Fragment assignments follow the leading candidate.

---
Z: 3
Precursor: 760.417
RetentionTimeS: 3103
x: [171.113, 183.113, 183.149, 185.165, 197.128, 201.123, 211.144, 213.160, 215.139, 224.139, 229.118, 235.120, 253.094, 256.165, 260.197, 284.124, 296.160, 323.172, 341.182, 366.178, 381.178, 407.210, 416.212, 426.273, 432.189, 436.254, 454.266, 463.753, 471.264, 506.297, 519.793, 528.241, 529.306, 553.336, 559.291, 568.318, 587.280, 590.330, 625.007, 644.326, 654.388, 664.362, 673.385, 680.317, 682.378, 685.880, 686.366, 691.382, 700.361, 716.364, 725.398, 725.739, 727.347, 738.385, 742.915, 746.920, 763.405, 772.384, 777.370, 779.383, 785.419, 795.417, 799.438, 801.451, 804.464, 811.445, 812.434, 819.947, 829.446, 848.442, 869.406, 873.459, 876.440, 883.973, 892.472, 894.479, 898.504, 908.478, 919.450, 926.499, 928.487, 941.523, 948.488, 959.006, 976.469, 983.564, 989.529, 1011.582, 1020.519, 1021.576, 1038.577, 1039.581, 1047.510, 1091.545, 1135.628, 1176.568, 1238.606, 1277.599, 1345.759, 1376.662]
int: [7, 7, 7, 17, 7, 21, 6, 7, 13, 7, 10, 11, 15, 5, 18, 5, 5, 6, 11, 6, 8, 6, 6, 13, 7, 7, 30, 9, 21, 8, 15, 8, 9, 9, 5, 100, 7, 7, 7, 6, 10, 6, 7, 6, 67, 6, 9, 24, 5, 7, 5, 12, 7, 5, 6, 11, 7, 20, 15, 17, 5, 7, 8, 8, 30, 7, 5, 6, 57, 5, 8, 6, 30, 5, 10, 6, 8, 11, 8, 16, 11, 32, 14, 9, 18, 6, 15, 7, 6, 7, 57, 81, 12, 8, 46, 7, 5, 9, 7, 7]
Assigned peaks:
- y2+ +IK, 260.20
- y5+ +C(+57.02)AV, 590.33
- y6+ +T, 691.38
- y7+ +L, 804.46
- y8+ +H, 941.52
- y8++, 471.26
- y9+ +P, 1038.58
- y9++, 519.79
- y10+ +P, 1135.63
- y10++, 568.32
- y12+ +PL, 1345.76
- y12++, 673.39
- y13++ +F, 746.92
- y14++ +E, 811.45
- y16++ +MV, 926.50
- b1+ +(+57.02)-L, 171.11
- b5+, 559.29
- b13++, 738.39
- int TC(+57.02)AV, 432.19
- int PHLTC(+57.02)A, 680.32
Best match: (+57.02)-LGLSMVEFPLPPHLTC(+57.02)AVIK
Probability correct: 50%
Also possible: LGLSM(+57.02)VEFPLPPHLTC(+57.02)AVIK, probability 5%; anything else, probability 45%

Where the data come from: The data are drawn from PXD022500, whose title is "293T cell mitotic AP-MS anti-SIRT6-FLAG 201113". In terms of species, the sample is from Homo sapiens. Recorded for this sample: strain: HEK293T; material: cells; treatment: paclitaxel (mitotic arrest); time: mitosis; medium: DMEM with 10% fetal bovine serum; extract: anti-FLAG immunoprecipitation, in-gel digest. The protease here was trypsin. Fragment spectra were generated by HCD and measured on Q Exactive HF.